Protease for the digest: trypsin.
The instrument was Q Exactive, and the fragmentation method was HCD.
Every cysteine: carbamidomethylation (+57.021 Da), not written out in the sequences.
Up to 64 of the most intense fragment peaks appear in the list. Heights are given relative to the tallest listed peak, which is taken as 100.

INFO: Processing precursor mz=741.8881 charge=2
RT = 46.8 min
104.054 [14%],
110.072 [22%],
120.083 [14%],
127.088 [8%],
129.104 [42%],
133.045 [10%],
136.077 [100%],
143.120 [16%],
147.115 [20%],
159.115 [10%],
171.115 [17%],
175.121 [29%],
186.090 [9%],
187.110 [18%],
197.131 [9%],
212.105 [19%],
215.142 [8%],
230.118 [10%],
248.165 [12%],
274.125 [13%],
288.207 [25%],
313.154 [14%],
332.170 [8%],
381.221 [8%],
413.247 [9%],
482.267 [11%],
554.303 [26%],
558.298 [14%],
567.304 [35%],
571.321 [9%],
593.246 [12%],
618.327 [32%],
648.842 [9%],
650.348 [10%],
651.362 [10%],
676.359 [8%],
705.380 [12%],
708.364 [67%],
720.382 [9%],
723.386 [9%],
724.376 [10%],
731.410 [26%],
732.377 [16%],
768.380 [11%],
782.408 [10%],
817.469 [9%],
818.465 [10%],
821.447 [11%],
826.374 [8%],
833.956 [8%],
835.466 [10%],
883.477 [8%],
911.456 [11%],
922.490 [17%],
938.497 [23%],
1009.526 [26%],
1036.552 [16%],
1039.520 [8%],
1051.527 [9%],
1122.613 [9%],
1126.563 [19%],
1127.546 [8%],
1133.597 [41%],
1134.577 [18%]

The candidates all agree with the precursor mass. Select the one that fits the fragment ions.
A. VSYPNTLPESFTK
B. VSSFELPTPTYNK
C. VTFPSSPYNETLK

Candidate A: VSYPNTLPESFTK. The counts of b and y ions that match are 10 for A, 2 for B and 1 for C.

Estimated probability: 99%
Labelled peaks: 120.08 is imm(F), 129.10 is y1-H2O, 136.08 is imm(Y), 147.12 is y1, 159.12 is a2, 187.11 is b2, 248.17 is y2, 313.15 is internal-PNT, 332.17 is b3-H2O, 482.27 is y4, 558.30 is y10-H2O^2, 567.30 is y10^2, 648.84 is y11^2, 708.36 is y6, 821.45 is y7, 922.49 is y8, 1036.55 is y9, 1133.60 is y10